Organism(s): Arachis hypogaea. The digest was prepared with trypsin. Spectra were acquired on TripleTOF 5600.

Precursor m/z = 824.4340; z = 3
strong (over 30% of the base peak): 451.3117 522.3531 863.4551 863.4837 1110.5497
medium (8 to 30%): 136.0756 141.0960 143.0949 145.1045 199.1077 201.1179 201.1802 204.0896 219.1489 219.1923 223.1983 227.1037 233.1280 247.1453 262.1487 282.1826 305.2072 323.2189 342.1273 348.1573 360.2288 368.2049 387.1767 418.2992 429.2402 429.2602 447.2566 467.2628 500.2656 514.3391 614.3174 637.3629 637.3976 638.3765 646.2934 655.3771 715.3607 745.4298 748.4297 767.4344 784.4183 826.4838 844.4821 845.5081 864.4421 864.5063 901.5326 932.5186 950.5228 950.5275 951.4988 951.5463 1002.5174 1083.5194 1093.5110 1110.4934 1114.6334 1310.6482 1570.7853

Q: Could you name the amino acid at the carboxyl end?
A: Lysine, symbol K.

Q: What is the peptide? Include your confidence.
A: VFLSLGGAVGPYSLC(cam)SPEDAK(itraq8)
Estimated confidence: 0.99

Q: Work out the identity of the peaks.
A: 451.3117 y1, 522.3531 y2, 863.4837 y5, 950.5228 y6, 1110.5497 y7, 1310.6482 y9, 1570.7853 y11, 247.1453 b2, 360.2288 b3, 447.2566 b4, 745.4298 b8, 844.4821 b9, 1093.5110 y7-NH3, 826.4838 b9-H2O, 219.1489 a2, 348.1573 int. PYS, 136.0756 imm(Y)

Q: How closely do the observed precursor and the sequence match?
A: Calculated m/z: 824.4313; error: +3.3 ppm.